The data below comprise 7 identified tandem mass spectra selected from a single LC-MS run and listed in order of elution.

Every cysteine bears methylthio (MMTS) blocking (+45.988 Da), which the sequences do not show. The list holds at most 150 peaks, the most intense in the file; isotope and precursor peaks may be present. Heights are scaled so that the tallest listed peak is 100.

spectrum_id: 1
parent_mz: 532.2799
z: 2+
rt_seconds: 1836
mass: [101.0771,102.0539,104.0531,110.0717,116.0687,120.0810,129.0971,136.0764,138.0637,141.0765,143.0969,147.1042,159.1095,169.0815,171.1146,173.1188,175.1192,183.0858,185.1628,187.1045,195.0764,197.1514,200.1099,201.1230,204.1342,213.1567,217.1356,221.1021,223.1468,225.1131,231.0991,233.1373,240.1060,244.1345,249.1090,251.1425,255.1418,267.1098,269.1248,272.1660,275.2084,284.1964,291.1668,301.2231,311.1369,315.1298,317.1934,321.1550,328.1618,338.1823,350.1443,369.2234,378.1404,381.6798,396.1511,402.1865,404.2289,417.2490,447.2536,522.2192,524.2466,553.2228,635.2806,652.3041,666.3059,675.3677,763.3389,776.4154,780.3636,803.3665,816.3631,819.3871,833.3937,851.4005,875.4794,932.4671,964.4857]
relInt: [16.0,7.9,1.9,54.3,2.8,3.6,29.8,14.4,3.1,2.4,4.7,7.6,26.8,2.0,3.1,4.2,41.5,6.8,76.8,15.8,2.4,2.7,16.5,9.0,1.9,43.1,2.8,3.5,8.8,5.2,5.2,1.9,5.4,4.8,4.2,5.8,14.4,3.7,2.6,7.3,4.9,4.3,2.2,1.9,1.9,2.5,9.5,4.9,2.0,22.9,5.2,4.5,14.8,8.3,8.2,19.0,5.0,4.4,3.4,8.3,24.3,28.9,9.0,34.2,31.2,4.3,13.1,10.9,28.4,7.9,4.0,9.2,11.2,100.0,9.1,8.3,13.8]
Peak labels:
175.12: y1 +R
338.18: y2 +Y
524.25: y4 +GE
652.30: y5 +Q
780.36: y6 +Q
851.40: y7 +A
964.49: y8 +L
213.16: b2 +VL
284.20: b3 +A
321.16: y2-NH3
635.28: y5-NH3
763.34: y6-NH3
381.68: y6-H2O++
833.39: y7-H2O
185.16: a2
315.13: int(QGE)
328.16: int(AQQ)
102.05: E immonium
136.08: Y immonium
Candidate sequences:
* VLAQQGEYR, probability 0.99
Mods: none | Monoisotopic mass: 1062.5458 Da
Likely interfering peptide: EEHLCTQR (2+, m/z 531.23): b3 396.15, y4 553.22, y5 666.31, y6 803.37

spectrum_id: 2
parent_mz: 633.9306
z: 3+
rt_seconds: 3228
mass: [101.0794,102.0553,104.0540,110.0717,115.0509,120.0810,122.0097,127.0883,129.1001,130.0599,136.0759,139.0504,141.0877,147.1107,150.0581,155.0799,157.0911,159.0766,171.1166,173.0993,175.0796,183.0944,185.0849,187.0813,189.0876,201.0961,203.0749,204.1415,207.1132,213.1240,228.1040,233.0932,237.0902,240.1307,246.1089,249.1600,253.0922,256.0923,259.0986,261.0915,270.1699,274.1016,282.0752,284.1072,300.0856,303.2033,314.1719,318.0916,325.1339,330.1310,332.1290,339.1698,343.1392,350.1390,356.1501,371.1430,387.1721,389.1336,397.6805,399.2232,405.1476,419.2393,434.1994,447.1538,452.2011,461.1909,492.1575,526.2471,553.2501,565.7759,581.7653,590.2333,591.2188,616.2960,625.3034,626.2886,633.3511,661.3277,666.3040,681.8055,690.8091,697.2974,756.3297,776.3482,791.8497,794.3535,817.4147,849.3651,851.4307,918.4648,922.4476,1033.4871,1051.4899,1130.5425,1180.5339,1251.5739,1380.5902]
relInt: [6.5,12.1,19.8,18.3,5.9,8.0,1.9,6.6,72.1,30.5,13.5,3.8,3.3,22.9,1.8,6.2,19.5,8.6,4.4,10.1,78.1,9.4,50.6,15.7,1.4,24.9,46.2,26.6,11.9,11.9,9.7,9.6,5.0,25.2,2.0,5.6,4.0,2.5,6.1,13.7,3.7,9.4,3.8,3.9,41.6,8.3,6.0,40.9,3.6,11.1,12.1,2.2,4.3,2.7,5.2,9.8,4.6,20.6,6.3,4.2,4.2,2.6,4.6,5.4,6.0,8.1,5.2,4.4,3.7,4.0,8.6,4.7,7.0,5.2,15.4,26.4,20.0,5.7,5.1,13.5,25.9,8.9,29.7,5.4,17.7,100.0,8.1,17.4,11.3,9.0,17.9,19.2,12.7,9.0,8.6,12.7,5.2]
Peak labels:
147.11: y1 +K
303.20: y3 +VG
452.20: y4 +C
553.25: y5 +T
697.30: y7 +GS
794.35: y8 +P
397.68: y8++
922.45: y9 +K
1051.49: y10 +E
526.25: y10++
1180.53: y11 +E
1251.57: y12 +A
626.29: y12++
1380.59: y13 +E
690.81: y13++
756.33: y14++ +M
791.85: y15++ +A
849.37: y16++ +D
318.09: b3 +DSD
389.13: b4 +A
776.35: y8-H2O
1033.49: y10-H2O
581.77: y11-H2O++
681.81: y13-H2O++
300.09: b3-H2O
246.11: int(GST)
256.09: int(SDA-H2O)
274.10: int(SDA)
330.13: int(EAE)
332.13: int(AME)
447.15: int(DAME)
492.16: int(PGSTC)
102.06: E immonium
104.05: M immonium
Candidate sequences:
* DSDAMEAEEKPGSTCVGK, probability 0.99
Mods: only the fixed ones | Monoisotopic mass: 1898.7696 Da
Likely interfering peptide: AYDTGVNLGSDR (2+, m/z 634.30): y4 434.20, y6 661.33, y8 817.41, y9 918.46

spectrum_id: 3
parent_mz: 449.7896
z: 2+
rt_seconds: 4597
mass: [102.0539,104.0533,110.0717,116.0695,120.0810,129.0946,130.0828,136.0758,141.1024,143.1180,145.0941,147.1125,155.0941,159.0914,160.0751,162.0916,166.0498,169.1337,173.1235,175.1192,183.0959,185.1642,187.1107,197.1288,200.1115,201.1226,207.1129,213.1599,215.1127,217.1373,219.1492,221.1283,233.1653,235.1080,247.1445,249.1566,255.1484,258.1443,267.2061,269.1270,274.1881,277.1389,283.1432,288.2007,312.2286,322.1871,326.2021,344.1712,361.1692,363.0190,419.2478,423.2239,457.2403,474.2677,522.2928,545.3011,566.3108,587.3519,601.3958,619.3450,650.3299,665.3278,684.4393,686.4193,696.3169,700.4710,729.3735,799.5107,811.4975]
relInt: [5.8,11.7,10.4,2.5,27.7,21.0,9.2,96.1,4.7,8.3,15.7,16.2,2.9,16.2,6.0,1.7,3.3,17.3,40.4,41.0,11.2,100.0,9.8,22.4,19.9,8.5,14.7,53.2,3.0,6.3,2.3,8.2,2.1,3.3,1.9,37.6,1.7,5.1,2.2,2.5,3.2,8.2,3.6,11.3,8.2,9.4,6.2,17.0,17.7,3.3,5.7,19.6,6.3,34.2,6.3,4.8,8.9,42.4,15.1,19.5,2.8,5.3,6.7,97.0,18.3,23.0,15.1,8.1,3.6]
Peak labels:
175.12: y1 +R
474.27: y4 +IGE
587.35: y5 +L
686.42: y6 +V
799.51: y7 +I
213.16: b2 +VI
312.23: b3 +V
457.24: y4-NH3
185.16: a2
102.05: E immonium
Candidate sequences:
* VIVLIGER, probability 0.98
Mods: none | Monoisotopic mass: 897.5648 Da

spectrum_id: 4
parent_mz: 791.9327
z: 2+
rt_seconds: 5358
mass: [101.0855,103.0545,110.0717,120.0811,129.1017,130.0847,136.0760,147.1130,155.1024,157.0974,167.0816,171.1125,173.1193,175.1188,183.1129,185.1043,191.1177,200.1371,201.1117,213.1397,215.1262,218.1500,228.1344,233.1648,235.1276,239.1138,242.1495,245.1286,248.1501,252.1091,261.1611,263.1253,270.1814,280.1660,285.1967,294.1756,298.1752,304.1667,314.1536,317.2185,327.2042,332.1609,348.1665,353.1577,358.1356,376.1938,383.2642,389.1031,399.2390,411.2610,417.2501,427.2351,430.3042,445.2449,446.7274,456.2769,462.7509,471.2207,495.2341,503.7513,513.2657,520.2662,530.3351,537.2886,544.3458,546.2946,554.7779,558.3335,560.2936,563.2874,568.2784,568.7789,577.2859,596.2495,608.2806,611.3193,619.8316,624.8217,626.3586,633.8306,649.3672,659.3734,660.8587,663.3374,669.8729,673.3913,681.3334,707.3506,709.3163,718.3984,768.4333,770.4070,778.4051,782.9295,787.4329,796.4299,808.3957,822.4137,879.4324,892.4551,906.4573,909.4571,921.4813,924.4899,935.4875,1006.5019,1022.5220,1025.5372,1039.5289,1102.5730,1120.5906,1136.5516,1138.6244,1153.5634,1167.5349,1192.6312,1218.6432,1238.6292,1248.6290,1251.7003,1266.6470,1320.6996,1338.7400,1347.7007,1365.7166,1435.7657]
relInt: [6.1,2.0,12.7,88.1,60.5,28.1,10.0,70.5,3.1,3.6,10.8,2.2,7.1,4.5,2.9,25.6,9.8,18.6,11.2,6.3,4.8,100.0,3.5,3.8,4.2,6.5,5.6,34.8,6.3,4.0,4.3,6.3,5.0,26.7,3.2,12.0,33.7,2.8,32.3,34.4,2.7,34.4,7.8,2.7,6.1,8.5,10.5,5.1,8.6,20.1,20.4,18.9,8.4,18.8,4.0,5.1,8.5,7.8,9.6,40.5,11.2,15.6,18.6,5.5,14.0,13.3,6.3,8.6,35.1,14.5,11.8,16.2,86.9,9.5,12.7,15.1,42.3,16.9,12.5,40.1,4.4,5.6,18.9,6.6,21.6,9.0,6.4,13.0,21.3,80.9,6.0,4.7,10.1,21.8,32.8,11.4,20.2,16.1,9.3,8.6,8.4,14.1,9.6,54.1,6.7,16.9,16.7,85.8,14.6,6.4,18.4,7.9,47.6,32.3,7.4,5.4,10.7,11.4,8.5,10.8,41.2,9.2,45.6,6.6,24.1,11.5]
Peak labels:
147.11: y1 +K
218.15: y2 +A
317.22: y3 +V
430.30: y4 +L
544.35: y5 +N
673.39: y6 +E
787.43: y7 +N
924.49: y8 +H
462.75: y8++
1025.54: y9 +T
1138.62: y10 +L
1251.70: y11 +L
626.36: y11++
1338.74: y12 +S
669.87: y12++
718.40: y13++ +P
245.13: b2 +FP
332.16: b3 +S
445.24: b4 +L
558.33: b5 +L
659.37: b6 +T
796.43: b7 +H
1039.53: b9 +NE
520.27: b9++
1153.56: b10 +N
577.29: b10++
1266.65: b11 +L
633.83: b11++
1365.72: b12 +V
129.10: y1-H2O
130.08: y1-NH3
770.41: y7-NH3
314.15: b3-H2O
427.24: b4-H2O
568.28: b10-H2O++
1248.63: b11-H2O
624.82: b11-H2O++
1347.70: b12-H2O
304.17: a3
417.25: a4
530.34: a5
782.93: prec-H2O++
171.11: int(VA)
228.13: int(NL)
239.11: int(TH)
252.11: int(HN)
280.17: int(PSL-H2O)
298.18: int(PSL)
327.20: int(NLV)
353.16: int(THN)
358.14: int(NEN)
411.26: int(PSLL)
471.22: int(NENL)
649.37: int(PSLLTH)
110.07: H immonium
120.08: F immonium
568.78: b10-H2O++ iso1
Candidate sequences:
* FPSLLTHNENLVAK, probability 0.99
Mods: none | Monoisotopic mass: 1581.8515 Da

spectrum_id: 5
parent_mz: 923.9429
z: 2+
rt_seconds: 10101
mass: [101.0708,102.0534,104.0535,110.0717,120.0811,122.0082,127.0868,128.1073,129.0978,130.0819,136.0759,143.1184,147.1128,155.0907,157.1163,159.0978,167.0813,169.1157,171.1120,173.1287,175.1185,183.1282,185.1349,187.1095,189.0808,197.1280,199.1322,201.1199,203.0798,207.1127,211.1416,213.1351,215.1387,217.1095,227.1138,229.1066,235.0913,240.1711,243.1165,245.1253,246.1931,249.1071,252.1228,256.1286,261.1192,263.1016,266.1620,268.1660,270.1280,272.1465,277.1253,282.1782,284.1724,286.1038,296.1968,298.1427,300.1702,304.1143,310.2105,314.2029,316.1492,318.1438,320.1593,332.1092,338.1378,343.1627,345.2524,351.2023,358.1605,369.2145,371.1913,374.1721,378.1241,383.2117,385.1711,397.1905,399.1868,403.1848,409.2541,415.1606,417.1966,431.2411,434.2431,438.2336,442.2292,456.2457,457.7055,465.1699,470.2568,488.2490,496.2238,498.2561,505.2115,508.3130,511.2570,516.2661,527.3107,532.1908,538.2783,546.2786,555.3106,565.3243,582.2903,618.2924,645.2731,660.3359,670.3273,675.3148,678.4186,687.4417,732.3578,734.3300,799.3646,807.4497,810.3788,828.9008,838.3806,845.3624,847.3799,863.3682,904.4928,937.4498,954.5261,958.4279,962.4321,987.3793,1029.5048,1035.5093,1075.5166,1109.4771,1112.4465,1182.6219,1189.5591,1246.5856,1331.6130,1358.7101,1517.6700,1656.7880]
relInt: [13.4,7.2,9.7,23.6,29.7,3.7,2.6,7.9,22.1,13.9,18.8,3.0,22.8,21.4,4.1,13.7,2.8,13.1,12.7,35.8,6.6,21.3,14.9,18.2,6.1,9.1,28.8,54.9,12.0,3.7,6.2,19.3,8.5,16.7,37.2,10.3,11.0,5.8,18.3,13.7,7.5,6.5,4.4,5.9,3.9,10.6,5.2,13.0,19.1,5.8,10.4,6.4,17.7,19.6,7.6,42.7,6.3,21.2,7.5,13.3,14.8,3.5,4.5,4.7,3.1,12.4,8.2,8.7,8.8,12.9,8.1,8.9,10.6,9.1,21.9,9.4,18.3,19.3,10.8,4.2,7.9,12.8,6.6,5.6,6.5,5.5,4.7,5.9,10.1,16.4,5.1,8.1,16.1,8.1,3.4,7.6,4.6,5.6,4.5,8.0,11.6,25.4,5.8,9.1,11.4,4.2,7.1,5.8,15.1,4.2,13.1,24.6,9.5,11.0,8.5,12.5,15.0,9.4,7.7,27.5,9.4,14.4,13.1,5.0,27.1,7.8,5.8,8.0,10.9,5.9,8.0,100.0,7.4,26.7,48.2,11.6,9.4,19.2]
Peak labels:
147.11: y1 +K
345.25: y3 +VV
508.31: y4 +Y
565.32: y5 +G
678.42: y6 +L
807.45: y7 +E
954.53: y8 +F
1182.62: y10 +PM
1331.61: y11 +C
201.12: b2 +VT
316.15: b3 +D
403.18: b4 +S
516.27: b5 +L
298.14: b3-H2O
385.17: b4-H2O
498.26: b5-H2O
173.13: a2
286.10: int(TDS-H2O)
304.11: int(TDS)
320.16: int(GYV)
417.20: int(TDSL)
505.21: int(PMFE)
618.29: int(PMFEL)
675.31: int(PMFELG)
102.05: E immonium
104.05: M immonium
120.08: F immonium
136.08: Y immonium
Candidate sequences:
* VTDSLCPMFELGYVVK, probability 0.99
Mods: only the fixed ones | Monoisotopic mass: 1845.8715 Da
Likely interfering peptide: ICDPGLTSFEPEALGNLVEGMDFHK (3+, m/z 922.42): y2 284.17, y3 431.24, b5 532.19, b6 645.27, y6 734.33, y7 863.37, y9 1075.52, y10 1189.56, y11 1246.59

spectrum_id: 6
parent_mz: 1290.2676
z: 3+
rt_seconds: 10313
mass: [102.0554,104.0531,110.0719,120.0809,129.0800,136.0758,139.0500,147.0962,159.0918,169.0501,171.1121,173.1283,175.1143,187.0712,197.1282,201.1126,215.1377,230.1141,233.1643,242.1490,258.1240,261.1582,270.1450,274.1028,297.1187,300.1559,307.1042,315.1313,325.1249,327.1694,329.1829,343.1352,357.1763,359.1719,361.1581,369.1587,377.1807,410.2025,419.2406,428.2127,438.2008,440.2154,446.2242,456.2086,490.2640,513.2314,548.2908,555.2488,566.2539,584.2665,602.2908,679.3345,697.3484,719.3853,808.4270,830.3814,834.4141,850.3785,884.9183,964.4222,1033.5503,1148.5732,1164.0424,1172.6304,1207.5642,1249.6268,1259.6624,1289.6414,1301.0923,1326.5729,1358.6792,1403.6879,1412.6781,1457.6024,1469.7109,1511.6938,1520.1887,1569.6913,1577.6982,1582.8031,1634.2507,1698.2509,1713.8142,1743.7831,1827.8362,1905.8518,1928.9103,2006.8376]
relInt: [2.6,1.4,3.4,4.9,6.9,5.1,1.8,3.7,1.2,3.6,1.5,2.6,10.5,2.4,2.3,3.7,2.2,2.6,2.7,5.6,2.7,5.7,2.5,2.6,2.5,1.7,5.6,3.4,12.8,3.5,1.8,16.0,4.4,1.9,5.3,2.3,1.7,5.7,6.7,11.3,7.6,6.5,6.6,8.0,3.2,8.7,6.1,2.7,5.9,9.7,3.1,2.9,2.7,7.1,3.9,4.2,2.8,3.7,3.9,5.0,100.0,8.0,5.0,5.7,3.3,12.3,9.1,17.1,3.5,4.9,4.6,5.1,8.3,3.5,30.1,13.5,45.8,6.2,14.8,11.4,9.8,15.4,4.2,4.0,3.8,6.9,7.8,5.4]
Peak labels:
175.11: y1 +R
419.24: y3 +LM
548.29: y4 +E
808.43: y6 +FI
1033.55: y8 +PQ
1148.57: y9 +D
1249.63: y10 +T
1412.68: y11 +Y
1469.71: y12 +G
1582.80: y13 +L
1713.81: y14 +M
1827.84: y15 +N
1928.91: y16 +T
1164.04: y19++ +HNF
1207.56: y20++ +S
1520.19: y25++
1577.70: y26++ +D
1634.25: y27++ +I
1698.25: y29++ +GA
187.07: b2 +EG
274.10: b3 +S
830.38: b9
1511.69: y25-NH3++
456.21: b5-H2O
513.23: b6-H2O
584.27: b7-H2O
697.35: b8-H2O
102.06: a1
171.11: int(IG)
233.16: int(FI-CO)
242.15: int(IGA)
261.16: int(FI)
300.16: int(AID)
357.18: int(GAID)
359.17: int(NML)
104.05: M immonium
110.07: H immonium
120.08: F immonium
136.08: Y immonium
159.09: W immonium
Candidate sequences:
* EGSSIGAIDPNLDWSHNFTNMLGYTDPQFIELMR, probability 0.99
Mods: none | Monoisotopic mass: 3867.7873 Da

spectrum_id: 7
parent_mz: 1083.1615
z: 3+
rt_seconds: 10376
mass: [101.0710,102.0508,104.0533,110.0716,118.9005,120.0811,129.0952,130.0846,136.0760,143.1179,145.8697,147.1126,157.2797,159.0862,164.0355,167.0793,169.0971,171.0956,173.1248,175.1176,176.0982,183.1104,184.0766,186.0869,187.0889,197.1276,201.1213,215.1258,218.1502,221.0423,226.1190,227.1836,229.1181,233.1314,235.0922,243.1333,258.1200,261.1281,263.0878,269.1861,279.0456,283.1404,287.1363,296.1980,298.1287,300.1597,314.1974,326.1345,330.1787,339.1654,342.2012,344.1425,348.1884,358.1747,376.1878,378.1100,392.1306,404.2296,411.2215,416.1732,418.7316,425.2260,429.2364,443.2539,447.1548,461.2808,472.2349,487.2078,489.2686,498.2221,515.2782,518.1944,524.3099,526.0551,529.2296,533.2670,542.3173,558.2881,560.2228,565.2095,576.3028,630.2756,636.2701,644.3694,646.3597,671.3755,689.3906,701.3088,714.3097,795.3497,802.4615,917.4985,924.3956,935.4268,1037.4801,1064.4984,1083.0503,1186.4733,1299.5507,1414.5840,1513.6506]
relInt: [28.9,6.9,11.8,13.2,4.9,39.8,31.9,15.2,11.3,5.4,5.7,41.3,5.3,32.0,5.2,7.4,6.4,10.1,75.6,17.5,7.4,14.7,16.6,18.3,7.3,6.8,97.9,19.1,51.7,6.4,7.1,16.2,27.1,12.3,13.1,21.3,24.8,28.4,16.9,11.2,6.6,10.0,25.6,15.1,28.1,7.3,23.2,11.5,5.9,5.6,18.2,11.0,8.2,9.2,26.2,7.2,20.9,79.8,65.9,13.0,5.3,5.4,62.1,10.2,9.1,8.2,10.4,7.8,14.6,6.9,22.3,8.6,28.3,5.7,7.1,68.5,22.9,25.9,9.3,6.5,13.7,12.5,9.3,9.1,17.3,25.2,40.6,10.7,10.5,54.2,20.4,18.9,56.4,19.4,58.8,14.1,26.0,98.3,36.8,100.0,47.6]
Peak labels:
147.11: y1 +K
218.15: y2 +A
404.23: y3 +W
533.27: y4 +E
646.36: y5 +I
795.35: y6 +C
924.40: y7 +E
1037.48: y8 +L
1186.47: y9 +C
1299.55: y10 +L
1414.58: y11 +D
1513.65: y12 +V
201.12: b2 +SL
429.24: b4 +LD
542.32: b5 +L
689.39: b6 +F
802.46: b7 +L
917.50: b8 +D
130.08: y1-NH3
183.11: b2-H2O
296.20: b3-H2O
411.22: b4-H2O
524.31: b5-H2O
671.38: b6-H2O
173.12: a2
186.09: int(GQ)
229.12: int(LD)
235.09: int(LC-CO)
243.13: int(LE)
263.09: int(LC)
279.05: int(EC)
287.14: int(TGQ)
326.13: int(EVD-H2O)
342.20: int(LLD)
344.14: int(EVD)
376.19: int(DLF)
392.13: int(CLE)
447.15: int(DMEA)
489.27: int(LDLF)
101.07: Q immonium
104.05: M immonium
120.08: F immonium
Candidate sequences:
* SLLDLFLDMEAATGQEVDLCLECIEWAK, probability 0.99
Mods: only the fixed ones | Monoisotopic mass: 3246.4667 Da

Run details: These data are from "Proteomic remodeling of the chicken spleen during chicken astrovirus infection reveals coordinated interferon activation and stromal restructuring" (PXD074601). The sample derives from Gallus gallus. The study asks how chicken astrovirus infection, linked to white chick syndrome, changes the spleen proteome. Twenty-one-day-old specific-pathogen-free White Leghorn chickens were orally infected with the virus or given PBS, and spleens taken 4 days later were compared by label-free quantitative proteomics and integrated with earlier RNA-seq data. The sample: strain: specific-pathogen-free White Leghorn; material: spleen; time: 4 days post-infection. Proteins were subjected to digestion with trypsin. The experiment used Q Exactive as its mass spectrometer.